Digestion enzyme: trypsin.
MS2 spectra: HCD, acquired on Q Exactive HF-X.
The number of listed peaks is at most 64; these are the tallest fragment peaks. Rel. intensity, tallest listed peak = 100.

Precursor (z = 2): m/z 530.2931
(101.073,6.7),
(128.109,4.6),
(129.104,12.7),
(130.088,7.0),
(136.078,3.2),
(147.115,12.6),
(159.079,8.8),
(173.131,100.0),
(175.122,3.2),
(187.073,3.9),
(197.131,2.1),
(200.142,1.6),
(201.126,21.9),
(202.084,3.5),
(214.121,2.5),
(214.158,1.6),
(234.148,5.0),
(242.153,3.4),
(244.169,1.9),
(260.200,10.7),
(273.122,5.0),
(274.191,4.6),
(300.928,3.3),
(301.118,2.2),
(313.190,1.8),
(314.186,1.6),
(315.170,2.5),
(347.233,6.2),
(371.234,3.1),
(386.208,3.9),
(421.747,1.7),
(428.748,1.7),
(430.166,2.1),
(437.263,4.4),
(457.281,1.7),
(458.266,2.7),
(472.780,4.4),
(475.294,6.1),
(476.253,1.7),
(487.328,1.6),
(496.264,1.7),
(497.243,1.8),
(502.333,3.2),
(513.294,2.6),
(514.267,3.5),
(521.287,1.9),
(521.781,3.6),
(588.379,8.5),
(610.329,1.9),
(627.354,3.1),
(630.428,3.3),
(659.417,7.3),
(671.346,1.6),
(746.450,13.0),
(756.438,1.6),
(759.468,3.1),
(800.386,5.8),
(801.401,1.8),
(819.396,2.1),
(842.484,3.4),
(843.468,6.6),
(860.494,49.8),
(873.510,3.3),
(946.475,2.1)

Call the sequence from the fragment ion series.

The precursor at m/z 530.2931 with charge 2+ has a neutral mass of 1058.572 Da.

The y ions, taken from the C-terminus, build up from water plus a proton (19.018):
y1 147.115: +128.097 = K
y2 260.200: +113.085 = L/I
y4 502.333: +242.133 = a gap that could be E + L/I, or K + N
y5 630.428: +128.095 = K
y6 759.468: +129.040 = E
y7 873.510: +114.042 = N
Beyond the last y ion, up to the whole peptide (MH+): 186.07 = a gap that could be W, or A + D, or E + G

From the N-terminus, the b series, with one proton (1.007) as its origin:
b? 187.073: +186.066 = a gap that could be W, or A + D, or E + G
b? 301.118: +114.045 = N
b? 430.166: +129.048 = E
b? 671.346: +241.180 = a gap that could be K + L/I
b? 800.386: +129.040 = E
MH+ less water exceeds the last b ion by 241.18, corresponding to a gap that could be K + L/I

b 671.346 plus y 502.333 differs from the neutral mass plus two protons by 113.09 = L/I

Sequence with mass gaps: (186.066 Da)NEKLELK. Mass does not tell L from I, so L stands for either.

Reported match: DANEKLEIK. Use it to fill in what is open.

DA accounts for the 186.066 gap (calc. 186.064).
Peptide mass: 1058.561 Da (calculated).

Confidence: near certain, 99%
Peak annotations: 129.104 is y1-H2O+; 130.088 is y1-NH3+; 147.115 is y1+; 159.079 is a2+; 187.073 is b2+; 260.200 is y2+; 273.122 is a3+; 301.118 is b3+; 371.234 is y3-H2O+; 428.748 is y7-NH3++; 430.166 is b4+; 437.263 is y7++; 472.780 is y8++; 502.333 is y4+; 521.287 is precursor-H2O++; 521.781 is precursor-NH3++; 630.428 is y5+; 671.346 is b6+; 759.468 is y6+; 800.386 is b7+; 873.510 is y7+